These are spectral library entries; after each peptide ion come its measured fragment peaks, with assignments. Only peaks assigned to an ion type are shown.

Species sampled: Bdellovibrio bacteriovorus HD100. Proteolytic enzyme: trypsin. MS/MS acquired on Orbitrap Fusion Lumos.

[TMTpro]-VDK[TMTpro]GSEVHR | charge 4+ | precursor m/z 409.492
175.119 735 y1
206.126 63 y3^2+
237.135 86 internal VH
261.642 66 y4-H2O^2+
294.167 81 y2-H2O
295.151 135 y2-NH3
305.214 999 tag ion
312.177 808 y2
314.163 78 y5^2+
376.286 187 a1
394.220 61 y3-NH3
404.282 873 b1
411.245 648 y3
476.310 414 b3^2+
504.820 578 b4^2+
519.309 482 b2
522.276 171 y4-H2O
539.329 324 b5-H2O^2+
540.289 391 y4
548.335 387 b5^2+
612.858 242 b6^2+
627.319 262 y5
684.340 336 y6
Conf.: 99%